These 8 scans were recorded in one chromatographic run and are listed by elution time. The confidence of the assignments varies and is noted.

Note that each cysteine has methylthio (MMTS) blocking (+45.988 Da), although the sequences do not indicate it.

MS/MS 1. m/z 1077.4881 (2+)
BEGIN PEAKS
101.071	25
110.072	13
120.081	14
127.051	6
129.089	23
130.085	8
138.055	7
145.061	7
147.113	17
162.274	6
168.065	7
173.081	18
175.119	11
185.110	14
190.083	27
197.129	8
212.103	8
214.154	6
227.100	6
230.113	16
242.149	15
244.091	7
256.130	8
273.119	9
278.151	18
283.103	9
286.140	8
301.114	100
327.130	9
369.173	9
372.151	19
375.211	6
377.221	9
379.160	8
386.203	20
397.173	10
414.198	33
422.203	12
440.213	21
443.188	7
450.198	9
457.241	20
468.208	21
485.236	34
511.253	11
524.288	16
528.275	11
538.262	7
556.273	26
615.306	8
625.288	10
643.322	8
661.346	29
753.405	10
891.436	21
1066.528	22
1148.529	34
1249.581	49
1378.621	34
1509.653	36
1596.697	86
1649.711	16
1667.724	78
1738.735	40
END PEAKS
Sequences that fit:
- N(deam)GQLAASMETAGETEHFVMK at M+2 (moderate)
- NGQ(deam)LAASMETAGETEHFVMK at M+2 (very weak)
Annotated peaks (best match):
BEGIN PEAKS
101.071	25 [imm. Q]
110.072	13 [imm. H]
120.081	14 [imm. F]
127.051	6 [?]
129.089	23 [?]
130.085	8 [y1-17]
138.055	7 [?]
145.061	7 [a2]
147.113	17 [y1]
162.274	6 [?]
168.065	7 [?]
173.081	18 [?]
175.119	11 [?]
185.110	14 [?]
190.083	27 [?]
197.129	8 [?]
212.103	8 [int(AAS-18)]
214.154	6 [int(QL-28)]
227.100	6 [?]
230.113	16 [int(AAS)]
242.149	15 [int(QL)]
244.091	7 [?]
256.130	8 [?]
273.119	9 [a3]
278.151	18 [y2]
283.103	9 [b3-18]
286.140	8 [?]
301.114	100 [b3]
327.130	9 [?]
369.173	9 [?]
372.151	19 [?]
375.211	6 [?]
377.221	9 [y3]
379.160	8 [?]
386.203	20 [a4]
397.173	10 [b4-17]
414.198	33 [b4]
422.203	12 [?]
440.213	21 [?]
443.188	7 [?]
450.198	9 [?]
457.241	20 [a5]
468.208	21 [b5-17]
485.236	34 [b5]
511.253	11 [?]
524.288	16 [y4]
528.275	11 [a6]
538.262	7 [b6-18]
556.273	26 [b6]
615.306	8 [?]
625.288	10 [y11(2+)]
643.322	8 [?]
661.346	29 [y5]
753.405	10 [?]
891.436	21 [y7]
1066.528	22 [?]
1148.529	34 [y10]
1249.581	49 [y11]
1378.621	34 [y12]
1509.653	36 [y13]
1596.697	86 [y14]
1649.711	16 [y15-18]
1667.724	78 [y15]
1738.735	40 [?]
END PEAKS

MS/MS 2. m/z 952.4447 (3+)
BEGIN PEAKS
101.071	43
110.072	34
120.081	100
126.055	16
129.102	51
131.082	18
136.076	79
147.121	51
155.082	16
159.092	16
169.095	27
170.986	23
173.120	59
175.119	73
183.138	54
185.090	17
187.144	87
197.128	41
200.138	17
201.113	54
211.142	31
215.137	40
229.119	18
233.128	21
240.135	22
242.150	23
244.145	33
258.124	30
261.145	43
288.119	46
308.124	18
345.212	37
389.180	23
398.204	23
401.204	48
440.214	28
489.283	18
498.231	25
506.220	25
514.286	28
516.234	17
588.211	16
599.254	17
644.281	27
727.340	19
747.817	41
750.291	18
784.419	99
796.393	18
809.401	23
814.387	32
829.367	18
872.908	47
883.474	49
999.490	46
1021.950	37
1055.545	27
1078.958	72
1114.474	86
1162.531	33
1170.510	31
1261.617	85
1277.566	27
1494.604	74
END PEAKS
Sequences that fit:
- ITADLLAN(deam)GIDVYPQKEFDEDSEDR at M+1 (strong)
Annotated peaks:
BEGIN PEAKS
101.071	43 [imm. Q]
110.072	34 [?]
120.081	100 [imm. F]
126.055	16 [?]
129.102	51 [?]
131.082	18 [?]
136.076	79 [imm. Y]
147.121	51 [?]
155.082	16 [?]
159.092	16 [?]
169.095	27 [?]
170.986	23 [?]
173.120	59 [?]
175.119	73 [y1]
183.138	54 [?]
185.090	17 [?]
187.144	87 [a2]
197.128	41 [b2-18]
200.138	17 [?]
201.113	54 [?]
211.142	31 [?]
215.137	40 [b2]
229.119	18 [?]
233.128	21 [?]
240.135	22 [?]
242.150	23 [?]
244.145	33 [?]
258.124	30 [?]
261.145	43 [?]
288.119	46 [int(TAD)]
308.124	18 [?]
345.212	37 [?]
389.180	23 [int(YPQ)]
398.204	23 [?]
401.204	48 [b4]
440.214	28 [?]
489.283	18 [?]
498.231	25 [?]
506.220	25 [y4]
514.286	28 [b5]
516.234	17 [?]
588.211	16 [?]
599.254	17 [?]
644.281	27 [?]
727.340	19 [?]
747.817	41 [y12(2+)]
750.291	18 [y6]
784.419	99 [?]
796.393	18 [b8-17]
809.401	23 [?]
814.387	32 [?]
829.367	18 [y13(2+)]
872.908	47 [?]
883.474	49 [?]
999.490	46 [?]
1021.950	37 [?]
1055.545	27 [?]
1078.958	72 [y18(2+)]
1114.474	86 [y19(2+)]
1162.531	33 [y20-17(2+)]
1170.510	31 [?]
1261.617	85 [?]
1277.566	27 [?]
1494.604	74 [y12]
END PEAKS

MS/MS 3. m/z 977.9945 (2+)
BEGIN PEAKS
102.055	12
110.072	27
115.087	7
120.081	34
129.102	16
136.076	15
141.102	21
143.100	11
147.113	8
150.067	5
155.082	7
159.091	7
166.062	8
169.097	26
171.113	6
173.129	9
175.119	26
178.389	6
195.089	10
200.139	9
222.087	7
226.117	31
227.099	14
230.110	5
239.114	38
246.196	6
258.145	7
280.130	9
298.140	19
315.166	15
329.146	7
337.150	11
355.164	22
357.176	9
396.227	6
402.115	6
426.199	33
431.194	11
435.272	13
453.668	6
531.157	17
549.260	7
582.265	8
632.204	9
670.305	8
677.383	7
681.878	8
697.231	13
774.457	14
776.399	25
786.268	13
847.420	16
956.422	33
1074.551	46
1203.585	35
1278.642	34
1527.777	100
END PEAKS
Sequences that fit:
- APEQPQVEGENPLEFLR at M+2 (very strong)
Annotated peaks:
BEGIN PEAKS
102.055	12 [imm. E]
110.072	27 [?]
115.087	7 [?]
120.081	34 [imm. F]
129.102	16 [?]
136.076	15 [?]
141.102	21 [a2]
143.100	11 [?]
147.113	8 [?]
150.067	5 [?]
155.082	7 [?]
159.091	7 [?]
166.062	8 [?]
169.097	26 [b2]
171.113	6 [?]
173.129	9 [?]
175.119	26 [y1]
178.389	6 [?]
195.089	10 [?]
200.139	9 [?]
222.087	7 [?]
226.117	31 [int(QP)]
227.099	14 [?]
230.110	5 [?]
239.114	38 [?]
246.196	6 [?]
258.145	7 [?]
280.130	9 [b3-18]
298.140	19 [b3]
315.166	15 [?]
329.146	7 [?]
337.150	11 [int(PEQ-18)]
355.164	22 [int(PEQ)]
357.176	9 [int(QVE)]
396.227	6 [?]
402.115	6 [?]
426.199	33 [b4]
431.194	11 [?]
435.272	13 [y3]
453.668	6 [?]
531.157	17 [?]
549.260	7 [?]
582.265	8 [?]
632.204	9 [?]
670.305	8 [?]
677.383	7 [?]
681.878	8 [?]
697.231	13 [?]
774.457	14 [y6]
776.399	25 [?]
786.268	13 [?]
847.420	16 [?]
956.422	33 [?]
1074.551	46 [y9]
1203.585	35 [?]
1278.642	34 [?]
1527.777	100 [y13]
END PEAKS

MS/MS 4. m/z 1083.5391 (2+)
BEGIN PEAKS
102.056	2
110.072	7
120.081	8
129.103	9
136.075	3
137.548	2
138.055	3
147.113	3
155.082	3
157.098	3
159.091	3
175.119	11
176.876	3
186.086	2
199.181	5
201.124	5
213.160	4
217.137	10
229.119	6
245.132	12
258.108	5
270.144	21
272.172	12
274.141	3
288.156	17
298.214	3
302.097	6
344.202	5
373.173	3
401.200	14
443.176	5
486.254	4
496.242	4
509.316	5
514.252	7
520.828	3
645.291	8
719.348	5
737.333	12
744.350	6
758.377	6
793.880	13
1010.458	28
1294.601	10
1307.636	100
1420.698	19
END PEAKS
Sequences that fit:
- MLVEGDVLPSISGFSSQQNR at M+2 (strong)
Annotated peaks:
BEGIN PEAKS
102.056	2 [imm. E]
110.072	7 [?]
120.081	8 [imm. F]
129.103	9 [?]
136.075	3 [?]
137.548	2 [?]
138.055	3 [?]
147.113	3 [?]
155.082	3 [?]
157.098	3 [?]
159.091	3 [?]
175.119	11 [y1]
176.876	3 [?]
186.086	2 [?]
199.181	5 [?]
201.124	5 [int(SI)]
213.160	4 [int(LV)]
217.137	10 [a2]
229.119	6 [int(VE)]
245.132	12 [b2]
258.108	5 [?]
270.144	21 [int(SIS-18)]
272.172	12 [?]
274.141	3 [?]
288.156	17 [int(SIS)]
298.214	3 [?]
302.097	6 [int(EGD)]
344.202	5 [b3]
373.173	3 [?]
401.200	14 [?]
443.176	5 [?]
486.254	4 [?]
496.242	4 [?]
509.316	5 [?]
514.252	7 [?]
520.828	3 [?]
645.291	8 [b6]
719.348	5 [y6]
737.333	12 [?]
744.350	6 [b7]
758.377	6 [?]
793.880	13 [?]
1010.458	28 [y9]
1294.601	10 [?]
1307.636	100 [y12]
1420.698	19 [y13]
END PEAKS

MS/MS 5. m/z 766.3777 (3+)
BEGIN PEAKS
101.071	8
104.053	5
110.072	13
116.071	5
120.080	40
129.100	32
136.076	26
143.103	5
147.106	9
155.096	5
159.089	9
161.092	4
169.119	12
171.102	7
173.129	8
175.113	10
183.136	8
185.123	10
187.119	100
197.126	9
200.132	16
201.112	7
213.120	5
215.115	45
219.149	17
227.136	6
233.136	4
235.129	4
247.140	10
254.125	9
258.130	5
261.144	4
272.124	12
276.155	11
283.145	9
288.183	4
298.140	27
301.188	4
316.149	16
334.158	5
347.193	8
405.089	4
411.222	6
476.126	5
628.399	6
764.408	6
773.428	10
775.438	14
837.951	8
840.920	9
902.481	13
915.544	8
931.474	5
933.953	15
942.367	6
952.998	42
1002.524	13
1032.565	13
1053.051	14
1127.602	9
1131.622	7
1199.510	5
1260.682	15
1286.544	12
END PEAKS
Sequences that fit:
- DVTIADCGTIEVEKPFAIAKE at M+2 (strong)
Annotated peaks:
BEGIN PEAKS
101.071	8 [?]
104.053	5 [?]
110.072	13 [?]
116.071	5 [?]
120.080	40 [imm. F]
129.100	32 [?]
136.076	26 [?]
143.103	5 [?]
147.106	9 [?]
155.096	5 [?]
159.089	9 [?]
161.092	4 [?]
169.119	12 [?]
171.102	7 [?]
173.129	8 [?]
175.113	10 [?]
183.136	8 [?]
185.123	10 [?]
187.119	100 [?]
197.126	9 [?]
200.132	16 [?]
201.112	7 [?]
213.120	5 [?]
215.115	45 [?]
219.149	17 [?]
227.136	6 [?]
233.136	4 [?]
235.129	4 [?]
247.140	10 [?]
254.125	9 [?]
258.130	5 [?]
261.144	4 [?]
272.124	12 [?]
276.155	11 [y2]
283.145	9 [?]
288.183	4 [?]
298.140	27 [b3-18]
301.188	4 [?]
316.149	16 [b3]
334.158	5 [?]
347.193	8 [y3]
405.089	4 [?]
411.222	6 [b4-18]
476.126	5 [?]
628.399	6 [?]
764.408	6 [?]
773.428	10 [?]
775.438	14 [y7]
837.951	8 [?]
840.920	9 [y15(2+)]
902.481	13 [?]
915.544	8 [?]
931.474	5 [?]
933.953	15 [y17(2+)]
942.367	6 [?]
952.998	42 [?]
1002.524	13 [?]
1032.565	13 [y9]
1053.051	14 [?]
1127.602	9 [?]
1131.622	7 [y10]
1199.510	5 [?]
1260.682	15 [y11]
1286.544	12 [?]
END PEAKS

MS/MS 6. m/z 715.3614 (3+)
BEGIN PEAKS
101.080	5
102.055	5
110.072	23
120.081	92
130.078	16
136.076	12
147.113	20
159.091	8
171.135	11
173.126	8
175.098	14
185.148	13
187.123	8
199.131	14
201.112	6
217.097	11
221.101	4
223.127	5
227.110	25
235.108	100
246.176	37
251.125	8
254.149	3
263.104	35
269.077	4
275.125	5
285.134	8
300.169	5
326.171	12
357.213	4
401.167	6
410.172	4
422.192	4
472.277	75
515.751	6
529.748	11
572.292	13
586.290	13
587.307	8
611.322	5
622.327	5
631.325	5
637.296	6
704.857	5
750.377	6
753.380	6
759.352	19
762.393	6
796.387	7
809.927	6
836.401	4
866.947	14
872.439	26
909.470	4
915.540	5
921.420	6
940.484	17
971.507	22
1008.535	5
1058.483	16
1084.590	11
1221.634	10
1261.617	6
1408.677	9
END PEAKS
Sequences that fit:
- DFFNLFHHIVLGDDPEVK at M+2 (very strong)
Annotated peaks:
BEGIN PEAKS
101.080	5 [?]
102.055	5 [imm. E]
110.072	23 [imm. H]
120.081	92 [imm. F]
130.078	16 [?]
136.076	12 [?]
147.113	20 [y1]
159.091	8 [?]
171.135	11 [?]
173.126	8 [?]
175.098	14 [?]
185.148	13 [?]
187.123	8 [?]
199.131	14 [?]
201.112	6 [?]
217.097	11 [?]
221.101	4 [?]
223.127	5 [?]
227.110	25 [?]
235.108	100 [a2]
246.176	37 [?]
251.125	8 [?]
254.149	3 [?]
263.104	35 [b2]
269.077	4 [?]
275.125	5 [int(HH)]
285.134	8 [int(FH)]
300.169	5 [?]
326.171	12 [int(PEV)]
357.213	4 [y3-18]
401.167	6 [int(LGDD)]
410.172	4 [b3]
422.192	4 [int(FHH)]
472.277	75 [y4]
515.751	6 [?]
529.748	11 [b8(2+)]
572.292	13 [?]
586.290	13 [b9(2+)]
587.307	8 [y5]
611.322	5 [y11(2+)]
622.327	5 [?]
631.325	5 [?]
637.296	6 [b5]
704.857	5 [?]
750.377	6 [?]
753.380	6 [y13(2+)]
759.352	19 [y7]
762.393	6 [?]
796.387	7 [?]
809.927	6 [y14(2+)]
836.401	4 [?]
866.947	14 [y15(2+)]
872.439	26 [y8]
909.470	4 [?]
915.540	5 [?]
921.420	6 [b7]
940.484	17 [y16(2+)]
971.507	22 [y9]
1008.535	5 [?]
1058.483	16 [b8]
1084.590	11 [y10]
1221.634	10 [y11]
1261.617	6 [?]
1408.677	9 [?]
END PEAKS

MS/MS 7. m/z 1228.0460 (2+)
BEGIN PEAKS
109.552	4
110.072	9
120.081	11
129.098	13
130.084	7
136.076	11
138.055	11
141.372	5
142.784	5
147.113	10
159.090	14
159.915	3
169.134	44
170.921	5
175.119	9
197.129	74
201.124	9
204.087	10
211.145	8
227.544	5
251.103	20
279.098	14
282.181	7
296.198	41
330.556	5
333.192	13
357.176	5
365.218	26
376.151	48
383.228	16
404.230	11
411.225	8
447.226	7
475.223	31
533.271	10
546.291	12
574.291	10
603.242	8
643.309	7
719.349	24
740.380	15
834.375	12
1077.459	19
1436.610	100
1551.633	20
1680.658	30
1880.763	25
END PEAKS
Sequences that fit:
- DYPVVSIEDPFDQDDWEAWK at M+1 (very strong)
Annotated peaks:
BEGIN PEAKS
109.552	4 [?]
110.072	9 [?]
120.081	11 [imm. F]
129.098	13 [?]
130.084	7 [y1-17]
136.076	11 [imm. Y]
138.055	11 [?]
141.372	5 [?]
142.784	5 [?]
147.113	10 [y1]
159.090	14 [imm. W]
159.915	3 [?]
169.134	44 [int(PV-28)]
170.921	5 [?]
175.119	9 [?]
197.129	74 [int(PV)]
201.124	9 [int(SI)]
204.087	10 [?]
211.145	8 [?]
227.544	5 [?]
251.103	20 [a2]
279.098	14 [b2]
282.181	7 [?]
296.198	41 [int(PVV)]
330.556	5 [?]
333.192	13 [y2]
357.176	5 [?]
365.218	26 [?]
376.151	48 [b3]
383.228	16 [int(PVVS)]
404.230	11 [y3]
411.225	8 [?]
447.226	7 [a4]
475.223	31 [b4]
533.271	10 [y4]
546.291	12 [a5]
574.291	10 [b5]
603.242	8 [int(PFDQD)]
643.309	7 [b6-18]
719.349	24 [y5]
740.380	15 [?]
834.375	12 [y6]
1077.459	19 [y8]
1436.610	100 [y11]
1551.633	20 [y12]
1680.658	30 [y13]
1880.763	25 [y15]
END PEAKS

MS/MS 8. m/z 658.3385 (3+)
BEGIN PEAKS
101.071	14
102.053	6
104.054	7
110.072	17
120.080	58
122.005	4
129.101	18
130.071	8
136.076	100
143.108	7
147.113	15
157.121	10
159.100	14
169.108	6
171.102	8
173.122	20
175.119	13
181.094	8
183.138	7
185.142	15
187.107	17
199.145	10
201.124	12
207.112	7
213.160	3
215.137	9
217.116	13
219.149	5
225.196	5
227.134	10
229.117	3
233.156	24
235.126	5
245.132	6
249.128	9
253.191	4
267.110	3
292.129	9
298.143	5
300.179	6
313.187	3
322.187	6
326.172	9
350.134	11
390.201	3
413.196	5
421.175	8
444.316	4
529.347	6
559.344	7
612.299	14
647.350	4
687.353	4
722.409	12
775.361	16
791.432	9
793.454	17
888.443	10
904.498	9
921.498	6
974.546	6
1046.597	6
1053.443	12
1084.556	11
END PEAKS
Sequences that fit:
- APEVSQYIYQAYDAILK at M+1 (very strong)
Annotated peaks:
BEGIN PEAKS
101.071	14 [imm. Q]
102.053	6 [?]
104.054	7 [?]
110.072	17 [?]
120.080	58 [?]
122.005	4 [?]
129.101	18 [y1-18]
130.071	8 [?]
136.076	100 [imm. Y]
143.108	7 [?]
147.113	15 [y1]
157.121	10 [?]
159.100	14 [?]
169.108	6 [?]
171.102	8 [?]
173.122	20 [?]
175.119	13 [?]
181.094	8 [?]
183.138	7 [?]
185.142	15 [?]
187.107	17 [?]
199.145	10 [?]
201.124	12 [?]
207.112	7 [?]
213.160	3 [?]
215.137	9 [?]
217.116	13 [?]
219.149	5 [?]
225.196	5 [?]
227.134	10 [?]
229.117	3 [?]
233.156	24 [?]
235.126	5 [?]
245.132	6 [?]
249.128	9 [?]
253.191	4 [?]
267.110	3 [?]
292.129	9 [?]
298.143	5 [b3]
300.179	6 [?]
313.187	3 [?]
322.187	6 [?]
326.172	9 [int(PEV)]
350.134	11 [int(AYD)]
390.201	3 [?]
413.196	5 [?]
421.175	8 [int(AYDA)]
444.316	4 [y4]
529.347	6 [?]
559.344	7 [y5]
612.299	14 [b6]
647.350	4 [?]
687.353	4 [?]
722.409	12 [y6]
775.361	16 [b7]
791.432	9 [?]
793.454	17 [y7]
888.443	10 [b8]
904.498	9 [?]
921.498	6 [y8]
974.546	6 [?]
1046.597	6 [?]
1053.443	12 [?]
1084.556	11 [y9]
END PEAKS

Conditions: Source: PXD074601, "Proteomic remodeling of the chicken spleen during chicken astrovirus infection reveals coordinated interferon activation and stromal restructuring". The sample was taken from Gallus gallus. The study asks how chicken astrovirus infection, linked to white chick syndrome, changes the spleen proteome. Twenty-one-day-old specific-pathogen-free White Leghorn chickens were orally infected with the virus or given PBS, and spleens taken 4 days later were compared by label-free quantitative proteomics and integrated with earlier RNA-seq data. Spleen homogenized in SDS buffer, FASP digestion with trypsin/LysC after TCEP reduction and MMTS alkylation; nanoAcquity UPLC RP-18 160 min gradient, Q Exactive, data-dependent top-12 MS/MS, label-free quantification. Sample details: strain: specific-pathogen-free White Leghorn; material: spleen; time: 4 days post-infection. The protein sample was treated with trypsin for digestion. The instrument used was Q Exactive.